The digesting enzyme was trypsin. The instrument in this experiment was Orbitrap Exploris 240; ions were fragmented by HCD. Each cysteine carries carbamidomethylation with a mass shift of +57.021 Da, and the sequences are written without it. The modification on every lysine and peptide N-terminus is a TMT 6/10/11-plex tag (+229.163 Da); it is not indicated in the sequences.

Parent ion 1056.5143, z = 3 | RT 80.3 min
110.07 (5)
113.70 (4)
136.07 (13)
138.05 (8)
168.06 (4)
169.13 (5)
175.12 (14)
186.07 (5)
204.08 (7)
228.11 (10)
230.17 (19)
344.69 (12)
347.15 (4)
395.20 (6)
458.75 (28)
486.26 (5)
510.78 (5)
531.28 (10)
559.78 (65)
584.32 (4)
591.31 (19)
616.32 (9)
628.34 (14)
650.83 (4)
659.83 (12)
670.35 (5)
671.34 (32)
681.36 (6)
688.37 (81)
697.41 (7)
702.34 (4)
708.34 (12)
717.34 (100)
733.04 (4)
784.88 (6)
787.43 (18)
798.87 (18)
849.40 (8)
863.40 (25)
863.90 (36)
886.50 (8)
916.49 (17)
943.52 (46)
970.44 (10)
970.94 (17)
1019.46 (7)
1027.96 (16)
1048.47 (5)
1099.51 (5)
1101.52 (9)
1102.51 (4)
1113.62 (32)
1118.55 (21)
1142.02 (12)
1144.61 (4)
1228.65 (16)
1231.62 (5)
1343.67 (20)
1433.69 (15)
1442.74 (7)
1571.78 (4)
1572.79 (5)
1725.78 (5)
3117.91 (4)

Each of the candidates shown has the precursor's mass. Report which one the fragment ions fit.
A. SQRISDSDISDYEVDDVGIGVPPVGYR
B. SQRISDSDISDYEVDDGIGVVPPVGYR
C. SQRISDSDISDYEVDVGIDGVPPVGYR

Answer: B (SQRISDSDISDYEVDDGIGVVPPVGYR). Tally of matched b and y ions: 23 for A, 25 for B and 21 for C.

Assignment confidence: 99%
Labelled peaks: 717.34 = b11++, 688.37 = y6, 559.78 = b8++, 943.52 = y9, 863.90 = b13++ M+1, 1113.62 = y11, 671.34 = y6-NH3, 458.75 = b6++, 863.40 = b13++, 1118.55 = b8, 1343.67 = y13, 591.31 = y5, 230.17 = intact tag, 798.87 = b12++, 787.43 = y7, 970.94 = b15++ M+1, 916.49 = b6, 1027.96 = b16++, 1228.65 = y12, 1433.69 = b11, 175.12 = y1, 136.07 = immonium Y, 659.83 = b10++, 344.69 = y6++, 708.34 = b11-H2O++, 970.44 = b15++, 1101.52 = b8-NH3, 616.32 = b9++, 886.50 = y8, 697.41 = b4-NH3, 1442.74 = y14, 395.20 = y3, 1231.62 = b9, 1572.79 = y15 M+1, 1725.78 = b13, 650.83 = b10-H2O++, 1571.78 = y15, 584.32 = b3-NH3